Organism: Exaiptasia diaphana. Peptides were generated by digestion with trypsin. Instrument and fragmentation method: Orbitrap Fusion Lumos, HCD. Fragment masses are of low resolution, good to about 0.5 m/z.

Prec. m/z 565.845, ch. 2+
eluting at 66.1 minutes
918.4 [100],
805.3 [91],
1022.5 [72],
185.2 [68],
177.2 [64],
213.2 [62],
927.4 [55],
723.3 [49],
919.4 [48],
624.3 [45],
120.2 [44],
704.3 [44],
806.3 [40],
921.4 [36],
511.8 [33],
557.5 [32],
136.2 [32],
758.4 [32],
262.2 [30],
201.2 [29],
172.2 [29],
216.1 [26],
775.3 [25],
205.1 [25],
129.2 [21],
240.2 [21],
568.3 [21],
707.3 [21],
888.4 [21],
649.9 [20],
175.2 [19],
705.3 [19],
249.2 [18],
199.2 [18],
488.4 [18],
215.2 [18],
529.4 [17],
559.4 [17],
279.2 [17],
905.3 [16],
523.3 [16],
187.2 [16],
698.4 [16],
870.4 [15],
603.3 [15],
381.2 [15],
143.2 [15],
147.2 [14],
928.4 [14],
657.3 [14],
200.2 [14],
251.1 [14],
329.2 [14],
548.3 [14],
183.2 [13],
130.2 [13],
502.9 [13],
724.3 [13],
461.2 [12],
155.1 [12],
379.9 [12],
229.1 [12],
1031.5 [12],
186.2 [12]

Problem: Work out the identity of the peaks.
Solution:
* 175.2 = y1
* 185.2 = a2
* 213.2 = b2
* 262.2 = y2
* 488.4 = y4
* 603.3 = y5
* 704.3 = y6
* 705.3 = y6 isotope
* 805.3 = y7
* 806.3 = y7 isotope
* 918.4 = y8
* 919.4 = y8 isotope
* 1031.5 = y9

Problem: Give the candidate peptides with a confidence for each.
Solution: VLITTDLLSR, 0.99

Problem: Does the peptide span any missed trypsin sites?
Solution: No.

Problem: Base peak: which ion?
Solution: The peak at m/z 918.4 is the ion y8, which here means the last 8 residues (ITTDLLSR), charge 1+.

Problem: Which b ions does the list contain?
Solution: b2.

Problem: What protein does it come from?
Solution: RNA helicase (A0A913XRY8), residues 333 to 342.